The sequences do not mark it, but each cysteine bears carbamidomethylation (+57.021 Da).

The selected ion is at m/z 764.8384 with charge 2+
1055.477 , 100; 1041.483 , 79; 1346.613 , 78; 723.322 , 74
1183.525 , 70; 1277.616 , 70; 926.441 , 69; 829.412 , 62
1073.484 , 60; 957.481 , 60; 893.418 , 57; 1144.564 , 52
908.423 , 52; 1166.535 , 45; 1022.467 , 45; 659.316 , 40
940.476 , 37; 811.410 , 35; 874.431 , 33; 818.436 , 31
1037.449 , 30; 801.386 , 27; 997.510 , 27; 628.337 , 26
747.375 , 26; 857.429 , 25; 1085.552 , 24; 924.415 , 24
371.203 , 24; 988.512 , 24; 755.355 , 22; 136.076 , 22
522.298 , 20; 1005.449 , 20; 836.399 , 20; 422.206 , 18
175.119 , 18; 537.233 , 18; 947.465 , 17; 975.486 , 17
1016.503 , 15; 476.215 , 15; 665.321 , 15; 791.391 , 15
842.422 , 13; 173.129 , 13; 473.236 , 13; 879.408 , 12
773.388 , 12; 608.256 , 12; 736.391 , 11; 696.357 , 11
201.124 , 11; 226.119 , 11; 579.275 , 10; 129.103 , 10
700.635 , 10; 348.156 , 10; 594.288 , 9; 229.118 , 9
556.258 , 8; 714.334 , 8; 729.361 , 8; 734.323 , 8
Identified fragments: 422.206 = y3 +M[Oxidation]QK, 537.233 = y4 +D, 836.399 = y6 +LW, 893.418 = y7 +G, 1022.467 = y8 +E, 229.118 = b2 +ID, 129.103 = y1-18, 473.236 = y4-64, 659.316 = y5-64, 1073.484 = y9-64, 201.124 = a2, 136.076 = Imm-Y
Possible peptides: {"IDYDEGLWDM[Oxidation]QK": "99%"}
Intensity explained: 17% | Backbone bonds with an ion: 6 of 11

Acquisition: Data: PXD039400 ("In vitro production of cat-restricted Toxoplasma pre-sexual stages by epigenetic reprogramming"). Species in the dataset: Homo sapiens and Toxoplasma gondii RH. Experimental condition: strain: RH AP2XII-1 mAID / AP2XI-2 mAID; material: infected human foreskin fibroblast cells; genotype: AP2XII-1 and AP2XI-2 conditional double knockdown (auxin-inducible degron); treatment: indole-3-acetic acid (AP2 depletion); time: 48 h; medium: DMEM with 10% fetal bovine serum. Digestion protease: trypsin. The instrument used was Q Exactive HF.